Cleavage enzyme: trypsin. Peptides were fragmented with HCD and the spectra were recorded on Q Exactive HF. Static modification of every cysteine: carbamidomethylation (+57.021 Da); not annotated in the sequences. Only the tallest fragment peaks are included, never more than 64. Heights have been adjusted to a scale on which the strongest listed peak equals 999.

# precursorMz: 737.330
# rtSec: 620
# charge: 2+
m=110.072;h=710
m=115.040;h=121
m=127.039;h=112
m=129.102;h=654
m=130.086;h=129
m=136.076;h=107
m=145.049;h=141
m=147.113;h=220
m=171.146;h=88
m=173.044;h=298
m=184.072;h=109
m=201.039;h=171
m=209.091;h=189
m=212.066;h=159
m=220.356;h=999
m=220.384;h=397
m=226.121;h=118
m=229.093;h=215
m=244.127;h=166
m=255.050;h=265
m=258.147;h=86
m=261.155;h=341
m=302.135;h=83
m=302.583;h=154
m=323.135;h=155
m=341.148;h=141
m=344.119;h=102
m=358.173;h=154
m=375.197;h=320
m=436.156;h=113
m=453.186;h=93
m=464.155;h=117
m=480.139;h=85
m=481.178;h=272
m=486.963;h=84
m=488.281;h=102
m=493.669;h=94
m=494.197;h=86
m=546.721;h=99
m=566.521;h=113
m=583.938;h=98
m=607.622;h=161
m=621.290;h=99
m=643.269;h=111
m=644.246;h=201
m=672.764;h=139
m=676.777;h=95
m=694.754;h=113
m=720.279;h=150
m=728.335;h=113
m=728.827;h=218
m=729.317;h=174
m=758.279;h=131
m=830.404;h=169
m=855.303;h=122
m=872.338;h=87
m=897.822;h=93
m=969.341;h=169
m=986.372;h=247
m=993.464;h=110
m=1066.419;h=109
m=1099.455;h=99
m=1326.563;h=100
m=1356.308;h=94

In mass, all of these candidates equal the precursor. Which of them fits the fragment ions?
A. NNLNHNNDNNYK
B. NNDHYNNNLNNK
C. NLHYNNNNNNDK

Candidate B, NNDHYNNNLNNK.

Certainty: 99%
Labelled peaks:
m/z 110.07: H immonium
m/z 129.10: y(1)-H2O
m/z 261.16: y(2)
m/z 375.20: y(3)
m/z 481.18: b(4)
m/z 986.37: b(8)
m/z 147.11: y(1)
m/z 229.09: b(2)
m/z 644.25: b(5)
m/z 830.40: y(7)
m/z 969.34: b(8)-NH3
m/z 244.13: y(2)-NH3
m/z 212.07: b(2)-NH3
m/z 358.17: y(3)-NH3
m/z 758.28: b(6)
m/z 130.09: y(1)-NH3
m/z 855.30: b(7)-NH3
m/z 464.16: b(4)-NH3
m/z 993.46: y(8)
m/z 136.08: Y immonium
m/z 344.12: b(3)
m/z 488.28: y(4)
m/z 1099.46: b(9)
m/z 453.19: a(4)